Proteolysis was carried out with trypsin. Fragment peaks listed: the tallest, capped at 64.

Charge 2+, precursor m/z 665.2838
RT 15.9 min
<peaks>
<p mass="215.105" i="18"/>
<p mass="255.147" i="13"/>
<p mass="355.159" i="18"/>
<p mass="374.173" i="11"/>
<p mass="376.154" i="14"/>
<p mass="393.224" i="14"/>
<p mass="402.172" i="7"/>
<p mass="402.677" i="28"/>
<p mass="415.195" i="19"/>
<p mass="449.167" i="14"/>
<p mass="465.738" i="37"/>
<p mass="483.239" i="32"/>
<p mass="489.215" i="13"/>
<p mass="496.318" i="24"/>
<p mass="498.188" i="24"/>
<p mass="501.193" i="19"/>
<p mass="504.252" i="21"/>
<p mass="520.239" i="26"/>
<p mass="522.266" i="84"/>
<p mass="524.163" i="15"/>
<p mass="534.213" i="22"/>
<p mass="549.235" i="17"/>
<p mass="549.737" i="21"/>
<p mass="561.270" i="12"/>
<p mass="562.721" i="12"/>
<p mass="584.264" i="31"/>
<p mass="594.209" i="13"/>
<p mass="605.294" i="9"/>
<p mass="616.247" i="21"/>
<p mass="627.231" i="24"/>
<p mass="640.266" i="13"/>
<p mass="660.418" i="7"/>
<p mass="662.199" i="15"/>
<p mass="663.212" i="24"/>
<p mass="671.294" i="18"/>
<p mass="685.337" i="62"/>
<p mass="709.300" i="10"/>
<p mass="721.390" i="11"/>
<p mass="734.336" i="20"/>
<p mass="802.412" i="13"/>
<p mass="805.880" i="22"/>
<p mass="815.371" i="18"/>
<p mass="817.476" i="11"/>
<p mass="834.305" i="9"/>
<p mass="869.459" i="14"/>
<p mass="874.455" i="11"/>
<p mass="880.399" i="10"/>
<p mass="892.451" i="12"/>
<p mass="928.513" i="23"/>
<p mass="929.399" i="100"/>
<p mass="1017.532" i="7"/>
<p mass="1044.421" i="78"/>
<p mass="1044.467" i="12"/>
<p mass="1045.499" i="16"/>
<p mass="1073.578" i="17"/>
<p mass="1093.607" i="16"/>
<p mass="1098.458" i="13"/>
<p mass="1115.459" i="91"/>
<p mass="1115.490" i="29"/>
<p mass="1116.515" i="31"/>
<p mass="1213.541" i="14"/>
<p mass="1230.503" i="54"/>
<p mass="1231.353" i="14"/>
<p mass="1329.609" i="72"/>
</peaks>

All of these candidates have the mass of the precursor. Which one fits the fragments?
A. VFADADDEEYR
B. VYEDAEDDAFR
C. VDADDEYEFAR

C; VDADDEYEFAR.

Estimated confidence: 0.99
Marked peaks: y3 393.22, y4 522.27, y5 685.34, y7 929.40, y8 1044.42, y9 1115.46, y10 1230.50, b2 215.11, y4-H2O 504.25, y9-NH3 1098.46, y9-H2O(2+) 549.24, b5-H2O 498.19, b6-H2O 627.23, y9-H2O(2+) 13C 549.74